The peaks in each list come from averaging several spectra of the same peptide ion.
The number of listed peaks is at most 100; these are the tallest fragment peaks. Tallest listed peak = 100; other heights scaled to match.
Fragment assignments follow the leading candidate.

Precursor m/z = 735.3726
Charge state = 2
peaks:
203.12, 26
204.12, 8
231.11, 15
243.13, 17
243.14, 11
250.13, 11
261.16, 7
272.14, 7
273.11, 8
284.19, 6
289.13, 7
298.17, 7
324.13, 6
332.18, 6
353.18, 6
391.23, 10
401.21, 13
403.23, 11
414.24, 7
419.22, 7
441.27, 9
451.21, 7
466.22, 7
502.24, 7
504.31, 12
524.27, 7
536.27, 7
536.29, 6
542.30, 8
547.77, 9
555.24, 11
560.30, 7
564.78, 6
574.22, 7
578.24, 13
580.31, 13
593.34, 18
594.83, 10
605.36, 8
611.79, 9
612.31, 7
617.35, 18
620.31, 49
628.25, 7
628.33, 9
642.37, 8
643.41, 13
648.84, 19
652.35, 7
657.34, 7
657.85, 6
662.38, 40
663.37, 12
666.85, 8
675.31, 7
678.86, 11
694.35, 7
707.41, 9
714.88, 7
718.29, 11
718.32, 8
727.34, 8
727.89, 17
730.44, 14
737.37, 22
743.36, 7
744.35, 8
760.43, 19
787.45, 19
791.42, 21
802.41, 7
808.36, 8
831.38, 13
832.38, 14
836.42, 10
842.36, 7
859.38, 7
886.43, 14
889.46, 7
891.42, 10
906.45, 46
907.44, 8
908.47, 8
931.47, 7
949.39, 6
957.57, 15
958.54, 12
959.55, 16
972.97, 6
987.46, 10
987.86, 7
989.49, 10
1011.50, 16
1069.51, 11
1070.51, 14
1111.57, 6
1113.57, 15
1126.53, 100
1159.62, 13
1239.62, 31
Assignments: 391.23 is y(3) | 504.31 is y(4) | 605.36 is y(5) | 662.38 is y(6) | 791.42 is y(7) | 906.45 is y(8) | 1069.51 is y(9) | 1126.53 is y(10) | 1239.62 is y(11) | 620.31 is y(11)²⁺ | 231.11 is b(2) | 401.21 is b(4) | 808.36 is b(7) | 611.79 is y(11)-NH3²⁺ | 203.12 is a(2) | 204.12 is a(2) isotope | 612.31 is y(11)-NH3²⁺ isotope | 663.37 is y(6) isotope | 907.44 is y(8) isotope | 1070.51 is y(9) isotope
Sequences that fit:
1) MVIGYDEGTIMIK (0.99)
Modified residues: none; Explained intensity: 36%; Backbone bonds with an ion: 9 of 12; Stretches of unproven order: M1-V2, M11-K13

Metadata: The biological source of the sample is Zea mays. Frag. method: CID.